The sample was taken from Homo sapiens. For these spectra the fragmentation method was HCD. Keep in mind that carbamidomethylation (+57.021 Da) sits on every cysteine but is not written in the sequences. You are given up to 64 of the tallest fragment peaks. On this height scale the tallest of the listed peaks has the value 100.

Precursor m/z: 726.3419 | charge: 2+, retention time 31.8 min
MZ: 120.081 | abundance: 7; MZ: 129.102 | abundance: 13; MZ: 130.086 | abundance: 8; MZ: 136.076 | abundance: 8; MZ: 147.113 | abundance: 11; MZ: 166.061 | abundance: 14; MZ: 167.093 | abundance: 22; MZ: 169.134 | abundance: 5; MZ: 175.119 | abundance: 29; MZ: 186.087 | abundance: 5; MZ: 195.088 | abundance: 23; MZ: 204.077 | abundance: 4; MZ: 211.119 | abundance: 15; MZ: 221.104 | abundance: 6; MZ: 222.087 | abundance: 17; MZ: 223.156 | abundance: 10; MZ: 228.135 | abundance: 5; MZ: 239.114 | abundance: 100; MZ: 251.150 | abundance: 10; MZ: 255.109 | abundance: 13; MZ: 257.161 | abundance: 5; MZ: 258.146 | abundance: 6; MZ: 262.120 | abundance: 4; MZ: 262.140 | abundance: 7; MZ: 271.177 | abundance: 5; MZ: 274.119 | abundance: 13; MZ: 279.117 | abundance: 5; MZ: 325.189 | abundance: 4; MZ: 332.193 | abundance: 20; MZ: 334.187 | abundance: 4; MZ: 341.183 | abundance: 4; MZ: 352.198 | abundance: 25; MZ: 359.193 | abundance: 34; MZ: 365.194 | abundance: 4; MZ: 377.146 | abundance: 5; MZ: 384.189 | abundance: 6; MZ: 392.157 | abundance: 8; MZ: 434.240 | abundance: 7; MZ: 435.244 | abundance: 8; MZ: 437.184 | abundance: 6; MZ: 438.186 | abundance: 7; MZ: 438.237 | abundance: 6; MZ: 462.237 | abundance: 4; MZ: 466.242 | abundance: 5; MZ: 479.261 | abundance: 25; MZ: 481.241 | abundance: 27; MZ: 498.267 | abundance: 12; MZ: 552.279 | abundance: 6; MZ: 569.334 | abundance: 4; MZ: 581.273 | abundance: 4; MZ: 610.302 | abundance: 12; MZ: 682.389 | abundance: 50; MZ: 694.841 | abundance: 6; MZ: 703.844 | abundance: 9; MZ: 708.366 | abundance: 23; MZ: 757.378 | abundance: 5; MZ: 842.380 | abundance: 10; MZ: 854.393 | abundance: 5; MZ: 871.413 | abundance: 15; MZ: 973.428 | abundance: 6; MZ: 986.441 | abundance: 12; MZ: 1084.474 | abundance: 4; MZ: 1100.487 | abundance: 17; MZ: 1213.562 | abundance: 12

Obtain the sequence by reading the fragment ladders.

The precursor m/z of 726.3419 at charge 2+ translates to a neutral mass of 1450.669 Da.

For the y series, read from the C-terminus and start from water plus a proton (19.018):
y1 147.113: +128.095 = K
y3 332.193: +185.080 = a gap that fits A + N, or G + Q (order open)
y4 479.261: +147.068 = F
y5 610.302: +131.041 = M
y6 757.378: +147.076 = F
y7 871.413: +114.035 = N
y8 986.441: +115.028 = perhaps D
y9 1100.487: +114.046 = N
y10 1213.562: +113.075 = L/I
Spacing between the final y ion and MH+: 238.11 = a gap that fits H + T (order open)

Stepping through the b ions from the N-terminus, beginning from a proton (1.007):
b2 239.114: +238.107 = a gap that fits H + T (order open)
b3 352.198: +113.084 = L/I
b4 466.242: +114.044 = N
b5 581.273: +115.031 = perhaps D
b7 842.380: +261.107 = a gap that fits F + N (order open)
b8 973.428: +131.048 = M

Result: [238.107]LN[115.031]NFMF[185.080]K, incomplete where a mass is shown. I and L are not distinguished.

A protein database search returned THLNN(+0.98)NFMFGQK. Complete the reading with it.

TH weighs 238.107, for the gap of 238.107.
N(+0.98) weighs 115.027, for the gap of 115.031.
GQ weighs 185.080, for the gap of 185.080.
The whole peptide comes to 1450.666 Da, against 1450.669 measured.

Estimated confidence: 0.99
Peak identities: 239.114 b2; 352.198 b3; 479.261 y4; 332.193 y3; 1100.487 y9; 871.413 y7; 211.119 a2; 129.102 y1-H2O; 1213.562 y10; 986.441 y8; 610.302 y5; 147.113 y1; 223.156 int. HL-CO; 842.380 b7; 251.150 int. HL; 130.086 y1-NH3; 120.081 Imm-F; 221.104 b2-H2O; 973.428 b8; 258.146 y2-NH3; 257.161 y2-H2O; 757.378 y6; 377.146 int. N(+0.98)NF; 854.393 y7-NH3; 466.242 b4; 186.087 int. GQ; 228.135 int. LN; 279.117 int. FM; 365.194 int. HLN; 334.187 b3-H2O; 462.237 y4-NH3; 581.273 b5; 262.120 int. NF